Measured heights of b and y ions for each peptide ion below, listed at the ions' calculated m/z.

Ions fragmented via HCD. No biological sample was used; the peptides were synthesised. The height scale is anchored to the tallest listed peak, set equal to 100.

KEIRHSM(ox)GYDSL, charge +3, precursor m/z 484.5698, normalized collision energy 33
110.071 6 immonium H
132.102 100 y1
219.134 40 y2
258.145 3 b2
332.698 2 b5(2+)
376.214 4 b6(2+)
449.732 12 b7(2+)
478.243 27 b8(2+)
527.330 4 b4
559.774 31 b9(2+)
617.288 95 b10(2+)
660.804 61 b11(2+)
664.389 6 b5
751.421 4 b6
898.456 2 b7

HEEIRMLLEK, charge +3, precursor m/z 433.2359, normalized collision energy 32
147.113 76 y1
267.109 33 b2
276.155 20 y2
333.172 24 b5(2+)
389.239 6 y3
396.151 12 b3
398.692 38 b6(2+)
451.778 21 y7(2+)
455.234 100 b7(2+)
502.324 2 y4
509.235 3 b4
511.776 55 b8(2+)
516.299 8 y8(2+)
576.298 39 b9(2+)
580.821 20 y9(2+)
633.364 3 y5
796.377 5 b6
909.461 15 b7
1022.545 7 b8

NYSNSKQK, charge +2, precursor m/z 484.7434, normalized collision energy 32
147.113 12 y1
275.171 7 y2
278.114 19 b2
302.674 1 y5(2+)
346.190 7 y6(2+)
365.146 4 b3
403.266 5 y3
427.722 19 y7(2+)
490.298 9 y4
604.341 17 y5
691.373 100 y6
822.374 3 b7
854.437 10 y7

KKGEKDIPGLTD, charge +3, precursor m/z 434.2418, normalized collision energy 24
129.102 18 b2(2+)
134.045 60 y1
235.092 52 y2
257.197 2 b2
286.182 2 b5(2+)
343.695 2 b6(2+)
400.237 16 b7(2+)
443.261 2 b4
448.764 3 b8(2+)
477.274 31 b9(2+)
502.251 5 y5
533.816 100 b10(2+)
571.356 3 b5
584.340 51 b11(2+)
615.335 1 y6
686.383 2 b6
799.467 9 b7
953.541 2 b9